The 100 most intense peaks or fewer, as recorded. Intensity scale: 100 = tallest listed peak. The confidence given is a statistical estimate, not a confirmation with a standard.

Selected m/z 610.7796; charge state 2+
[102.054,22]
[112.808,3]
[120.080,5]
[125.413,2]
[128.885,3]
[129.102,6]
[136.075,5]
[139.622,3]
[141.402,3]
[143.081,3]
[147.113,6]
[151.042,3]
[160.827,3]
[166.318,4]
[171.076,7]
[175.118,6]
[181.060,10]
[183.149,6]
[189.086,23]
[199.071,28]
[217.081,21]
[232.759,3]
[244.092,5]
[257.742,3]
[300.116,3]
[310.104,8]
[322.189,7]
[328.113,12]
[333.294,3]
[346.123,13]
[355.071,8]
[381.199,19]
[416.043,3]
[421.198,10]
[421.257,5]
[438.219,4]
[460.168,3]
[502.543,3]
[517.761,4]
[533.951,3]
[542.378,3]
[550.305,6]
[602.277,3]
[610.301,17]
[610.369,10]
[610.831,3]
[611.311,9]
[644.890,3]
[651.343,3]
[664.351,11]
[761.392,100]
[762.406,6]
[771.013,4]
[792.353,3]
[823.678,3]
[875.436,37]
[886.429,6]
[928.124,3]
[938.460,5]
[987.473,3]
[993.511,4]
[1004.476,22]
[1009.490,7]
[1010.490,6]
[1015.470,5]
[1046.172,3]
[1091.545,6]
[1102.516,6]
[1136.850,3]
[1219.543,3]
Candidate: (ac)-SSENPNEVFR, 0.99
Modifications: acetylation on the N-terminus
Calculated monoisotopic mass: 1219.5469 Da
Precursor error: -1.9 ppm
Protein match: Ubiquitin carboxyl-terminal hydrolase 5 (USP5, P45974)
Position in protein: 453-462
Observed mass: 1219.545 Da
Peak assignments:
ion	m/z
a(1)	102.054
immonium F	120.080
y(1)	175.118
a(2)	189.086
b(2)-H2O	199.071
b(2)	217.081
int. EN	244.092
y(2)	322.189
b(3)-H2O	328.113
b(3)	346.123
y(6) 2+	381.199
y(3)	421.257
y(7) 2+	438.219
b(4)	460.168
y(4)	550.305
y(5)	664.351
y(6)	761.392
y(7)	875.436
y(8)	1004.476

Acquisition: organism=Homo sapiens. Proteins were proteolysed with trypsin. The spectra were recorded with HCD fragmentation.